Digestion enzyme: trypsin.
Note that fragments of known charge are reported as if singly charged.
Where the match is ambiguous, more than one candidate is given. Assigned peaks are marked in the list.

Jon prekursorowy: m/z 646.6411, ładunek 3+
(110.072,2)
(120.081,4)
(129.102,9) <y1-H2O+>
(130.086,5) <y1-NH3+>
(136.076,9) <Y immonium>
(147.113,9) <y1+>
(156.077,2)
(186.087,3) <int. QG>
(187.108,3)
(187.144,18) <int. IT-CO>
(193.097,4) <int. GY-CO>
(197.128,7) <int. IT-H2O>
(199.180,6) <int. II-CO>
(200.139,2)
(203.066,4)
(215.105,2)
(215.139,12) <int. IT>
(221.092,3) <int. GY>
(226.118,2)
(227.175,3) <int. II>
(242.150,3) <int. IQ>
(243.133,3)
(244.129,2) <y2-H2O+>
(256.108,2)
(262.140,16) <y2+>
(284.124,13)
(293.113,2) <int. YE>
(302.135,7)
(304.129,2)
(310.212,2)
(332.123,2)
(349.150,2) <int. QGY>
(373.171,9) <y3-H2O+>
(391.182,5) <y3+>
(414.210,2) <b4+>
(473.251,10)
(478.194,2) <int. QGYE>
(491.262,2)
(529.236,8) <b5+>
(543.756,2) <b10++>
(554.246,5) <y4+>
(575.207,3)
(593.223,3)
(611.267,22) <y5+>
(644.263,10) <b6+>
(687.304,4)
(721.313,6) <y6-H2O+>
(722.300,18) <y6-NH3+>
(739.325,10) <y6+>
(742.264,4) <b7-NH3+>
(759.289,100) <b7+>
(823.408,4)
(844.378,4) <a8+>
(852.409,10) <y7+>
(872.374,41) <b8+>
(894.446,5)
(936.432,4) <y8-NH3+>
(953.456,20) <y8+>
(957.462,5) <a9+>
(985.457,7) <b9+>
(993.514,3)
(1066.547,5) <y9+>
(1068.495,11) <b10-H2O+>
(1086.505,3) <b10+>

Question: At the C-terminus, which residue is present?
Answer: K = lysine.

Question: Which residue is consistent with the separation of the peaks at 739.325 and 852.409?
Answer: Peak-to-peak difference 113.084; matches leucine or isoleucine (L/I), residue mass 113.084.

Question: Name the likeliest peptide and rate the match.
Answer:
* RGEADDDIITIQGYEDK	very high